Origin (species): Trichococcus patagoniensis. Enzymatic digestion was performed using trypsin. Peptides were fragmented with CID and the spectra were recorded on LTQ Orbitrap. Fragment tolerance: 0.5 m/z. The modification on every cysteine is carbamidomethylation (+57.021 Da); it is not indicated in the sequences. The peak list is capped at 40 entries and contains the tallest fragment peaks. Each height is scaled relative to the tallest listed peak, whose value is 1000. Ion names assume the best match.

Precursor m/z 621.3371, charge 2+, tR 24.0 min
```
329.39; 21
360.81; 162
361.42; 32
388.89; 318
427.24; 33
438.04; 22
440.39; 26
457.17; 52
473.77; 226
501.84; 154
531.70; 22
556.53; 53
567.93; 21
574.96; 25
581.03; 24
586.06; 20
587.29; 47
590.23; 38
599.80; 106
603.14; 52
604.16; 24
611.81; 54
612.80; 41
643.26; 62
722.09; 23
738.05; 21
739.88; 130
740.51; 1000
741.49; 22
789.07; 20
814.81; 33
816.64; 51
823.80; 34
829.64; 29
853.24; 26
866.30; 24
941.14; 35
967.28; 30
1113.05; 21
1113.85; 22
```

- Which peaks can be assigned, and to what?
  457.17 y4; 643.26 y6; 740.51 y7; 853.24 y8; 427.24 y8^2; 388.89 b4; 501.84 b5; 941.14 b9; 581.03 b6-H2O; 360.81 a4; 741.49 y7 13C

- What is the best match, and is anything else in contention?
  (pyro)-QGGYIPSVRPGK
Chance of being right: 0.99
Runners-up: none found

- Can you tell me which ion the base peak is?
  Ion y7 is the peak at m/z 740.51: the last 7 residues (PSVRPGK), charge 1+.

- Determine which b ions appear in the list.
  b4, b5 and b9.

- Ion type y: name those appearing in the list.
  y4, y6, y7 and y8.

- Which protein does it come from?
  Protein translocase subunit SecY (secY, A0A2T5IP83), residues 343 to 354.